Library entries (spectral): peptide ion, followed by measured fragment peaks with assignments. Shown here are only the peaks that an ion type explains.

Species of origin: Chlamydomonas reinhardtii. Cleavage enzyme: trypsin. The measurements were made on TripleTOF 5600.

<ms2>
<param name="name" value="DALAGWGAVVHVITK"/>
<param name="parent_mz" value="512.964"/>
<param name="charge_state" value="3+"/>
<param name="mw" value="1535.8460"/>
<m_z>1350.8177 1166.6860 1091.6193 905.5444 866.5621 795.5278 619.3591 597.3745 583.8289 555.3310 462.2964 460.3107 343.2345 187.0741</m_z>
<rel>1.00 0.87 0.13 0.35 0.20 0.40 0.67 0.47 0.27 0.33 0.27 0.35 0.22 0.47</rel>
<annotation>"y13" "y11" "y10-H2O" "y9-H2O" "y8" "y7" "y12++" "y5" "y11++" "y10++" "y9++" "y4" "y3-H2O" "b2"</annotation>
</ms2>
P(correct): 99%

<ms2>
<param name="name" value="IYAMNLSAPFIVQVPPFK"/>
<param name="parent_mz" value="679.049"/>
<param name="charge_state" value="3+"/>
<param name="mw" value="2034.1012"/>
<m_z>1242.7092 1171.6964 1108.5487 927.5784 864.4454 846.4385 814.4978 715.4167 698.3939 593.2831 587.3574 586.3580 585.3445 488.2970 471.2543 470.2817 391.2433 348.1901 317.1299 249.1665 147.1139 136.0782 120.0827</m_z>
<rel>0.08 0.21 0.14 0.18 0.16 0.09 0.37 0.20 0.18 0.09 0.26 0.17 0.08 1.00 0.08 0.08 0.12 0.08 0.07 0.14 0.08 0.12 0.08</rel>
<annotation>"y11" "y10" "b10" "y8" "b8" "b8-H2O" "y7" "y6" "y6-NH3" "b5" "y5" "y10++" "int PFIVQ" "y4" "y4-NH3" "y4-H2O" "y3" "b3" "int AMN" "a2" "y1" "imm Y" "imm F"</annotation>
</ms2>
P(correct): 99%

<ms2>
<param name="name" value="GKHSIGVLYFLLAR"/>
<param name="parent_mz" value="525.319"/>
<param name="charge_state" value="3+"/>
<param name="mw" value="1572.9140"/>
<m_z>1215.6779 955.5357 895.5425 792.4710 782.4619 774.4531 764.4787 679.3904 651.3956 619.4041 602.3669 580.3317 523.3056 472.3280 410.2242 395.2062 359.2460 340.2035 305.1786 246.1606 229.1337 175.1199 136.0783 120.0833</m_z>
<rel>0.09 0.15 0.21 0.28 0.84 0.07 0.08 0.22 0.09 1.00 0.08 0.09 0.08 0.89 0.11 0.06 0.52 0.10 0.05 0.09 0.06 0.12 0.26 0.11</rel>
<annotation>"b11" "b9" "y7" "b8" "y6" "b8-H2O" "a8" "b7" "a7" "y5" "y5-NH3" "b6" "b5" "y4" "b4" "int HSIG" "y3" "b7++" "b3-H2O" "y2" "y2-NH3" "y1" "imm Y" "imm F"</annotation>
</ms2>
P(correct): 99%